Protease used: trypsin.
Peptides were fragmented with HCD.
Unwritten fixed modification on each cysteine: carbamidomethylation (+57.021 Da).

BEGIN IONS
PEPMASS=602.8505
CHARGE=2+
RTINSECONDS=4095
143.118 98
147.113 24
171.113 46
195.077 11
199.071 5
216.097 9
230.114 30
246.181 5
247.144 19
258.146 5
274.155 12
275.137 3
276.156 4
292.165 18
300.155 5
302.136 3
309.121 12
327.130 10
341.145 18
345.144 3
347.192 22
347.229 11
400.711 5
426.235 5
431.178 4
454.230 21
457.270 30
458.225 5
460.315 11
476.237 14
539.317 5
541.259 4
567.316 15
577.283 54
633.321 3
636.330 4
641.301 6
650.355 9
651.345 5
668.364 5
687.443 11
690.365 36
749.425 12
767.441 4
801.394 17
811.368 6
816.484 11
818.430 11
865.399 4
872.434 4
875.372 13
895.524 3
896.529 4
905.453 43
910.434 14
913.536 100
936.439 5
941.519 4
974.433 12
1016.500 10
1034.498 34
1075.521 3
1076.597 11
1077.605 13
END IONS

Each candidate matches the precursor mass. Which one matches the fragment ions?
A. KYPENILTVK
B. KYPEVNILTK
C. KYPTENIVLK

Pick A, KYPENILTVK. b and y ions with a match: 10 for A, 7 for B and 6 for C.

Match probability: 0.99
Assignments:
mz,ion
147.113,y1+
246.181,y2+
347.229,y3+
460.315,y4+
687.443,y6+
816.484,y7+
913.536,y8+
457.270,y8++
1076.597,y9+
292.165,b2+
895.524,y8-H2O+
274.155,b2-H2O+
275.137,b2-NH3+
941.519,b8-H2O+
341.145,int. PEN
454.230,int. PENI
567.316,int. PENIL
668.364,int. PENILT
1077.605,y9+ 13C
Likely interfering peptide: GIESQITEAEK [z=2] - b2+ 171.113, y2+ 276.156, b3+ 300.155, y3+ 347.192, y4+ 476.237, y5+ 577.283, y6+ 690.365, y7+ 818.430, y8+ 905.453, y9+ 1034.498